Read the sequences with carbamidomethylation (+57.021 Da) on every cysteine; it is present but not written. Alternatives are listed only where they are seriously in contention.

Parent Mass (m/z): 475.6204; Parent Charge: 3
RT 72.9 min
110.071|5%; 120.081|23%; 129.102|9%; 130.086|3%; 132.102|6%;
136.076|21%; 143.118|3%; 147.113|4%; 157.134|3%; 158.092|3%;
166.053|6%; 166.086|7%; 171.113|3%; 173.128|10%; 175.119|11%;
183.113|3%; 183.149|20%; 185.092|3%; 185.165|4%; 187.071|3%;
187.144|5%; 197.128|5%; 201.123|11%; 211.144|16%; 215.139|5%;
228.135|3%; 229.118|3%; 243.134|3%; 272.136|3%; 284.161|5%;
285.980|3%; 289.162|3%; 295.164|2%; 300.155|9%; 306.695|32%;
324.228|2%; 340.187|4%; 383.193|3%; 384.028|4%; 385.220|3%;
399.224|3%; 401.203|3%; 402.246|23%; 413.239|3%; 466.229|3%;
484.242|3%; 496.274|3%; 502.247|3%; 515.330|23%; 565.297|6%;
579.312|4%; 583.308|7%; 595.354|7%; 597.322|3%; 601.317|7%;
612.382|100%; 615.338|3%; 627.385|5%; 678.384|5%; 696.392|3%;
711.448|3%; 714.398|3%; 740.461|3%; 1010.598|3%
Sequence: VTTLGELVPLLNR
Certainty: 99%
Not ruled out: none found
Modified residues: none
Elemental formula: C64H113N17O19
Calculated monoisotopic mass: 1423.8399 Da
Explained intensity: 69%
Backbone bonds with an ion: 9 of 12
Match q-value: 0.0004
Observed mass: 1423.839 Da
Peak labels:
143.118 LG-CO internal
158.092 y_1-NH3
171.113 LG internal
173.128 a_2
175.119 y_1
183.113 b_2-H2O
183.149 PL-CO internal
187.071 GE internal
187.144 TL-CO internal
197.128 VP internal
201.123 b_2
211.144 PL internal
215.139 TL internal
228.135 LN internal
243.134 EL internal
272.136 y_2-NH3
284.161 b_3-H2O
289.162 y_2
300.155 LGE internal
306.695 y_5 2+
324.228 PLL internal
385.220 y_3-NH3
399.224 GELV internal
401.203 TLGE internal
402.246 y_3
413.239 LGEL internal
515.330 y_4
583.308 b_6-H2O
595.354 y_5-NH3
601.317 b_6
612.382 y_5
696.392 b_7-H2O
711.448 y_6
714.398 b_7
1010.598 y_9

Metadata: Digestion protease: trypsin. These are HCD spectra acquired on Orbitrap Exploris 480.